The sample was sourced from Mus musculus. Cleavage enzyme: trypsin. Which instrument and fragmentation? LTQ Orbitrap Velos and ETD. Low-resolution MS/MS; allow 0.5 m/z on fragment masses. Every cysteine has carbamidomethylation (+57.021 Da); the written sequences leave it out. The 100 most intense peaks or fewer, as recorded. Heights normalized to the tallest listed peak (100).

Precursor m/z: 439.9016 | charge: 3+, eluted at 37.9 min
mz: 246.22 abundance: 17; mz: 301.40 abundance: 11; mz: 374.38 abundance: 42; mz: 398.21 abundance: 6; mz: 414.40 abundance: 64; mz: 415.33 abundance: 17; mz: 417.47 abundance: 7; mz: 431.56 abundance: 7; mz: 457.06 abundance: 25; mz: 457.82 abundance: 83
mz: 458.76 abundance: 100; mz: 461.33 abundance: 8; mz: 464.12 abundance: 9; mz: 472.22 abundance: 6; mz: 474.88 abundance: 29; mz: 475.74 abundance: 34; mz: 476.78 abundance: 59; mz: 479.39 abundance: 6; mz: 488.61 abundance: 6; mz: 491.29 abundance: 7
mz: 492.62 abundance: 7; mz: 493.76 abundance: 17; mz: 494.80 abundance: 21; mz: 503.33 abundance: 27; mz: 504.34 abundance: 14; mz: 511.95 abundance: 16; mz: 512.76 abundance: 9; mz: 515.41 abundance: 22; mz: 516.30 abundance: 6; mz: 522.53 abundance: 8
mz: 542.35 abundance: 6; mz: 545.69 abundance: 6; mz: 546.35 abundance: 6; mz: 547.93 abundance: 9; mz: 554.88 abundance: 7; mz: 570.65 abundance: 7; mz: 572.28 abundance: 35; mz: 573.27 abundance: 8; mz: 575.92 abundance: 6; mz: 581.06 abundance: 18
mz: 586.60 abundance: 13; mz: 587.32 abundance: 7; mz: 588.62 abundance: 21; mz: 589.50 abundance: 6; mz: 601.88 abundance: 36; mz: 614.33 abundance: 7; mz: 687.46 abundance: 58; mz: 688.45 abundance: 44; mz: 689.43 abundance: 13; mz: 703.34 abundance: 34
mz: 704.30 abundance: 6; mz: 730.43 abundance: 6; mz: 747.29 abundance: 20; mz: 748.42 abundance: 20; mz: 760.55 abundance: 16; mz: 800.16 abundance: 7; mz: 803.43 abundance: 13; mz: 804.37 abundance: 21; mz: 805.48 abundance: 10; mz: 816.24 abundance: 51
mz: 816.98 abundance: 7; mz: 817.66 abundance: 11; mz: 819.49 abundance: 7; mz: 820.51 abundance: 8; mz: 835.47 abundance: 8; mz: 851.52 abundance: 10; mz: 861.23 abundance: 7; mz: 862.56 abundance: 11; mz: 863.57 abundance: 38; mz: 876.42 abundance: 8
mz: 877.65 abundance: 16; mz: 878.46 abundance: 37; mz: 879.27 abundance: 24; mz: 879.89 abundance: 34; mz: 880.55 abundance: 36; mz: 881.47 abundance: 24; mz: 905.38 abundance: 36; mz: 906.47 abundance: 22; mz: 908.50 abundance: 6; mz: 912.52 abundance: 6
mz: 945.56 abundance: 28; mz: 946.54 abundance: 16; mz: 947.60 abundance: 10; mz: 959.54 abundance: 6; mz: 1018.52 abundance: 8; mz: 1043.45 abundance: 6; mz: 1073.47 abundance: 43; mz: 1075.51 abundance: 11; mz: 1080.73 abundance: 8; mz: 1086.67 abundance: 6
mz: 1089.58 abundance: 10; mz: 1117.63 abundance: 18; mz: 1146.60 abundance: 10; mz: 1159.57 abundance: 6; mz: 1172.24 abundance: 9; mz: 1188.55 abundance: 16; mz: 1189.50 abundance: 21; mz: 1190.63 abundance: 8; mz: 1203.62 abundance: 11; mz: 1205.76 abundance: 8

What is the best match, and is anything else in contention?
VEKEEDGTLVAK, near certain, 99%

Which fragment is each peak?
* 246.22 = c2
* 301.40 = z3
* 374.38 = c3 or c6++
* 414.40 = z4
* 503.33 = c4
* 515.41 = z5
* 572.28 = z6
* 601.88 = z11++
* 687.46 = z7
* 747.29 = c6
* 804.37 = c7
* 816.24 = z8
* 905.38 = c8
* 945.56 = z9
* 1018.52 = c9
* 1073.47 = z10
* 1117.63 = c10
* 1188.55 = c11

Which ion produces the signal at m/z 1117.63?
That peak, m/z 1117.63, is c10: the first 10 residues (VEKEEDGTLV), charge 1+.

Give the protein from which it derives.
Protein adenylyltransferase SelO, mitochondrial (Selenoo, Q9DBC0), residues 434 to 445.